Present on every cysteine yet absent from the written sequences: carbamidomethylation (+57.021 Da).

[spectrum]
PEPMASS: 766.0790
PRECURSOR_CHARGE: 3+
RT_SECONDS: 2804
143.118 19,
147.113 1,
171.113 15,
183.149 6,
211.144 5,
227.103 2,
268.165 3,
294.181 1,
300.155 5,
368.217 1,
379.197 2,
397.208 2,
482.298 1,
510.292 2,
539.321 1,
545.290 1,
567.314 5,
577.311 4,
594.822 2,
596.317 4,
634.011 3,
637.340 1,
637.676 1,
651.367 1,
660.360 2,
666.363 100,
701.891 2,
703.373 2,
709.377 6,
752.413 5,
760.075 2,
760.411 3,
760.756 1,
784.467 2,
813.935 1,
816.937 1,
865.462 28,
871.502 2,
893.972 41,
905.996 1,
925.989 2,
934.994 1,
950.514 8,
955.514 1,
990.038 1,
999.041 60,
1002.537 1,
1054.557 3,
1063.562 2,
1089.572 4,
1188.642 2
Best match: GLEPLGPETTLVSMSPRALAEK
How sure: almost certain, 99%
Molecular formula: C100H170N26O33S | Calculated mass: 2295.2144 Da | Matched intensity: 93% | Bond coverage: 15 of 21 | Precursor neutral mass: 2295.215 Da
Explained peaks: y19+++ 666.363, y19++ 999.041, y17++ 893.972, y16++ 865.462, a2 143.118, b2 171.113, y18++ 950.514, int PL-CO 183.149, y20+++ 709.377, b3 300.155, b6 567.314, int PL 211.144, y14++ 752.413, y10 1089.572, precursor-NH3+++ 760.411, int PLG 268.165, y20-H2O++ 1054.557, y13++ 701.891, y20++ 1063.562, y8 871.502, b5 510.292, y11 1188.642, precursor-H2O+++ 760.075, int EP 227.103, b4 397.208, b4-H2O 379.197, y7 784.467, y11++ 594.822, y12++ 651.367, y10++ 545.290, a6 539.321, a5 482.298, y15++ 816.937, y19-H2O++ 990.038, y1 147.113, y9 1002.537

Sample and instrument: Sample details: run type: standard. Precursor fragmentation: HCD. These are synthetic peptides, not a digest.